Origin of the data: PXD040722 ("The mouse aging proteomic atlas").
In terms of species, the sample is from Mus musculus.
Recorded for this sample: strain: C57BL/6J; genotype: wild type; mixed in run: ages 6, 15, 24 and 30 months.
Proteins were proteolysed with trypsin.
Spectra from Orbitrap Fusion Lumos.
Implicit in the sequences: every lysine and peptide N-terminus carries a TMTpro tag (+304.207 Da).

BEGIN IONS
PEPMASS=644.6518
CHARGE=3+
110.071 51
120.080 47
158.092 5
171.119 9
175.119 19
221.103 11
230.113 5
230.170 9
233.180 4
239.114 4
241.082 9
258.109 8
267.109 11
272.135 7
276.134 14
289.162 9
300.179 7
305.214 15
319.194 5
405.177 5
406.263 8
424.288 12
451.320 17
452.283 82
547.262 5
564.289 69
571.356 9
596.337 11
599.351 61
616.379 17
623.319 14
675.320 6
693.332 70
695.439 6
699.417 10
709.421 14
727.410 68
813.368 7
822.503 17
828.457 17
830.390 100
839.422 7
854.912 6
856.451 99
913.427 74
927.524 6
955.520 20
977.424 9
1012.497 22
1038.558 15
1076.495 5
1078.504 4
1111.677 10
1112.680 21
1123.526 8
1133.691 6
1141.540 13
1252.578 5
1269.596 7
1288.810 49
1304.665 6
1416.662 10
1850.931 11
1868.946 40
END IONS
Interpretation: FFQEVM[+15.9949]HEFQNR [99%]
Intensity explained: 77% | Cleavages seen: 10 of 11 | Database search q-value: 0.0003 | From protein: GTPase IMAP family member 4 (Gimap4, Q99JY3) | Protein's organism: Mus musculus | Observed mass: 1930.934 Da | Stretches of unproven order: F9-Q10
Assigned peaks: 830.390 [y6]; 856.451 [b4]; 452.283 [b1]; 913.427 [y7-CH4SO]; 693.332 [y5]; 564.289 [y4]; 727.410 [b3]; 599.351 [b2]; 110.071 [imm H]; 120.080 [imm F]; 1012.497 [y8-CH4SO]; 955.520 [b5]; 175.119 [y1]; 828.457 [a4]; 305.214 [cleaved tag]; 1038.558 [b6-CH4SO]; 276.134 [FQ internal]; 623.319 [precursor-CH4SO³⁺]; 1141.540 [y9-CH4SO]; 424.288 [a1]; 267.109 [HE internal]; 1416.662 [y11-CH4SO]; 699.417 [a3]; 571.356 [a2]; 977.424 [y7]; 289.162 [y2]; 258.109 [QE internal]; 272.135 [y2-NH3]; 1269.596 [y10-CH4SO]; 839.422 [b4-NH3]; 813.368 [y6-NH3]; 675.320 [y5-H2O]; 927.524 [a5]; 1304.665 [b8-CH4SO]; 230.113 [QE-CO internal]; 405.177 [FQE internal]; 1076.495 [y8]; 547.262 [y4-NH3]; 158.092 [y1-NH3]; 239.114 [HE-CO internal]